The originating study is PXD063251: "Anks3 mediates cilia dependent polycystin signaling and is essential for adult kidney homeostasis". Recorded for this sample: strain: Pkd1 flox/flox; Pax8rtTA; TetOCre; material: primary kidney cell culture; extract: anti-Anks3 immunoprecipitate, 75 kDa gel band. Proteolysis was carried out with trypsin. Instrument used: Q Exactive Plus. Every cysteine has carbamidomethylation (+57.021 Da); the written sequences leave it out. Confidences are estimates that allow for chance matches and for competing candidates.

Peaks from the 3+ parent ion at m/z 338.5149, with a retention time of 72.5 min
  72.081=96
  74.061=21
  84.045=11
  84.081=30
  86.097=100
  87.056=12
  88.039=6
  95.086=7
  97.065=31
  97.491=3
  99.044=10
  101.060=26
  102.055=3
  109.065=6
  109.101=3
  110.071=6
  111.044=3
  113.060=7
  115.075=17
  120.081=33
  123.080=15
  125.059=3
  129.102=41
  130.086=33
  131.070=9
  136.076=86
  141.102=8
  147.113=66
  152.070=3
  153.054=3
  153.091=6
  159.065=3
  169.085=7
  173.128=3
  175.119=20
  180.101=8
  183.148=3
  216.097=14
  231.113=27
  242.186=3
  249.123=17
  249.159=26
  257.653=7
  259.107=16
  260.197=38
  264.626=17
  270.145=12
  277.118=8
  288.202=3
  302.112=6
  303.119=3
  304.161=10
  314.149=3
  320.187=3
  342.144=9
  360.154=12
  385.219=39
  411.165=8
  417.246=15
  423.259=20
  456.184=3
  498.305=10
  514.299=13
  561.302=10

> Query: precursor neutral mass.
1012.523 Da = 3 × (m/z − 1.00728).

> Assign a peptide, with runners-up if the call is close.
#1 EFTNVYIK: 0.90

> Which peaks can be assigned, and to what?
147.113 is y(1), 74.061 is y(1)^2, 260.197 is y(2), 423.259 is y(3), 277.118 is b(2), 129.102 is y(1)-H2O, 130.086 is y(1)-NH3, 242.186 is y(2)-H2O, 259.107 is b(2)-H2O, 360.154 is b(3)-H2O, 102.055 is a(1), 249.123 is a(2), 216.097 is internal-TN, 72.081 is V immonium, 84.045 is E-H2O immonium, 84.081 is K-NH3 immonium, 86.097 is L/I immonium, 87.056 is N immonium, 120.081 is F immonium, 136.076 is Y immonium
Probable co-eluting peptide: RLDLPIER [z=3] - 175.119 is y(1), 304.161 is y(2), 385.219 is b(3), 417.246 is y(3), 498.305 is b(4), 514.299 is y(4)